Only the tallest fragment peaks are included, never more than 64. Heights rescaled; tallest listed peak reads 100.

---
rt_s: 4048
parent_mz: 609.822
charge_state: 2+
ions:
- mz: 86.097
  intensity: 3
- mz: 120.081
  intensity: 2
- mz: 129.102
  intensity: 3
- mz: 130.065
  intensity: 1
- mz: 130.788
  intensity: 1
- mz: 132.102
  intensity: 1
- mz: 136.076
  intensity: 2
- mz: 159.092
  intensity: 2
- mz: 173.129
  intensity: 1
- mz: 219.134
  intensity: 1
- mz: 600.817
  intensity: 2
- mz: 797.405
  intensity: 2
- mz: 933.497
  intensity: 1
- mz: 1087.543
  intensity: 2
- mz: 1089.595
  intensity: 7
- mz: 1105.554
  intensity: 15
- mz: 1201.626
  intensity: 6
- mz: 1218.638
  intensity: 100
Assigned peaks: 132.102 is y1, 219.134 is y2, 933.497 is y7, 1089.595 is y8, 1087.543 is b8, 797.405 is b6-NH3, 600.817 is p-H2O²⁺, 1218.638 is p, 86.097 is imm L/I, 120.081 is imm F, 159.092 is imm W
Ranking:
* ERFRPQWSL 90%
Mods: none | Theoretical neutral mass: 1217.6305 Da | Cleavages seen: 4 of 8 | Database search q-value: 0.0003 | From protein: E3 ubiquitin-protein ligase RNF213 (RNF213, Q63HN8) | Position in protein: 5150-5158 | Species: Homo sapiens | Precursor neutral mass: 1217.629 Da

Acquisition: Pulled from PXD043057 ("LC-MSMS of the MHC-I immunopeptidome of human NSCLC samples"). The sample under study is from Homo sapiens. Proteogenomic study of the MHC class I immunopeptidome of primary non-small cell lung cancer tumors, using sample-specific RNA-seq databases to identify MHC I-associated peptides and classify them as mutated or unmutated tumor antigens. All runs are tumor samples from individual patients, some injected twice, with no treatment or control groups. Prep note: protease digestion skipped. Run on orbitrap.